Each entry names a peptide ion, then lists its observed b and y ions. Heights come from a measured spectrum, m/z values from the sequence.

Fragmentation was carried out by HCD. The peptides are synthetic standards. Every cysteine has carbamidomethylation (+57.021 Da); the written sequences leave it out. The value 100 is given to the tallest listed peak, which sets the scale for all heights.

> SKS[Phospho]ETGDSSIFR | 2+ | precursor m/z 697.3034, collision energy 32
175.119 13 y1
216.134 98 b2
322.187 5 y2
383.133 1 b3
435.271 3 y3
522.303 5 y4
609.336 47 y5
724.362 8 y6
781.384 36 y7
882.432 58 y8
1011.474 100 y9

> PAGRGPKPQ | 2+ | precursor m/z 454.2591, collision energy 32
147.076 23 y1
169.097 6 b2
226.119 3 b3
244.129 100 y2
332.698 9 b7^2
370.214 2 y7^2
372.224 5 y3
381.224 19 b8^2
382.220 10 b4
405.733 5 y8^2
439.241 4 b5
526.298 2 y5
536.294 3 b6
664.389 89 b7
682.399 2 y6
739.421 15 y7
810.458 28 y8

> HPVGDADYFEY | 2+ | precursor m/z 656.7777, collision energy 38
182.081 100 y1
235.119 54 b2
334.187 9 b3
391.209 4 b4
458.192 4 y3
506.236 9 b5
577.273 9 b6
692.300 60 b7
855.363 48 b8
1002.432 7 b9
1131.474 2 b10

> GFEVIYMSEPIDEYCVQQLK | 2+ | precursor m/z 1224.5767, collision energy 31
147.113 4 y1
205.097 42 b2
260.197 6 y2
334.140 87 b3
388.255 9 y3
433.208 72 b4
516.314 19 y4
546.292 25 b5
615.382 13 y5
696.845 6 y11^2
709.356 14 b6
775.413 23 y6
840.396 6 b7
927.428 2 b8
938.476 17 y7
1056.471 2 b9
1067.519 18 y8
1182.546 17 y9
1295.630 4 y10
1392.683 100 y11
1521.725 14 y12
1608.757 32 y13
1739.798 16 y14
1902.861 13 y15

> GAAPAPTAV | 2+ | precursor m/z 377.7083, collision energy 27
118.086 100 y1
129.066 50 b2
189.123 31 y2
200.103 26 b3
290.171 4 y3
297.156 12 b4
368.193 27 b5
387.224 63 y4
555.314 26 y6
566.293 41 b7
637.330 33 b8

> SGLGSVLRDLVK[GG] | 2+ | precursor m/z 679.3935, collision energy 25
258.145 4 b3
261.156 99 y1
315.166 5 b4
360.224 23 y2
402.198 2 b5
473.308 2 y3
499.785 3 b10^2
501.267 4 b6
522.314 2 y8^2
550.825 10 y9^2
588.335 4 y4
607.367 5 y10^2
614.351 3 b7
635.878 3 y11^2
744.436 12 y5
770.452 7 b8
857.520 25 y6
885.479 6 b9
956.589 11 y7
998.563 28 b10
1043.621 9 y8
1097.631 100 b11
1100.642 17 y9

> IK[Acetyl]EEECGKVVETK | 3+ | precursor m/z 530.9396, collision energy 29
147.113 8 y1
248.160 38 y2
284.197 26 b2
377.203 5 y3
380.732 2 y7^2
413.239 5 b3
460.747 6 y8^2
476.271 7 y4
508.740 2 b8^2
525.268 13 y9^2
542.282 3 b4
558.274 8 b9^2
575.340 9 y5
589.790 15 y10^2
607.808 3 b10^2
654.311 100 y11^2
671.325 3 b5
672.329 6 b11^2
703.435 1 y6
739.364 93 y12^2
760.456 7 y7
831.355 1 b6
888.377 1 b7
920.487 5 y8
1016.472 1 b8
1049.530 4 y9
1115.540 1 b9
1178.572 3 y10

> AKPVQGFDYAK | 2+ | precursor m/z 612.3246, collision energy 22
200.139 41 b2
512.759 100 y9^2
700.330 6 y6
828.389 6 y7
1024.510 94 y9

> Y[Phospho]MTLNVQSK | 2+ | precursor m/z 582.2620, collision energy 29
147.113 17 y1
234.145 20 y2
362.203 22 y3
375.077 17 b2
461.272 23 y4
476.125 23 b3
575.315 56 y5
688.399 48 y6
789.446 100 y7

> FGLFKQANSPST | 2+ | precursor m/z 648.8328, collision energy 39
120.066 16 y1
205.097 72 b2
207.098 34 y2
304.150 100 y3
318.181 71 b3
391.182 16 y4
465.250 11 b4
497.261 3 b9^2
589.304 6 b11^2
593.345 5 b5
721.403 15 b6
792.440 11 b7
832.416 6 y8
906.483 6 b8
979.484 3 y9
993.515 8 b9

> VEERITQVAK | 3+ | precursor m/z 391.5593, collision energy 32
147.113 86 y1
218.150 83 y2
229.118 15 b2
257.635 2 b4^2
317.218 15 y3
408.259 10 y7^2
428.730 5 b7^2
445.277 7 y4
472.780 53 y8^2
514.262 8 b4
537.301 100 y9^2
546.325 10 y5
627.346 2 b5
659.409 8 y6
728.394 15 b6
856.452 62 b7

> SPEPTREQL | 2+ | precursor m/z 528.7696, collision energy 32
132.102 4 y1
185.092 26 b2
314.135 14 b3
372.206 10 y6^2
463.222 2 b8^2
485.254 11 y8^2
545.304 3 y4
646.352 4 y5
743.405 100 y6
797.379 2 b7
872.447 27 y7
925.437 2 b8
969.500 2 y8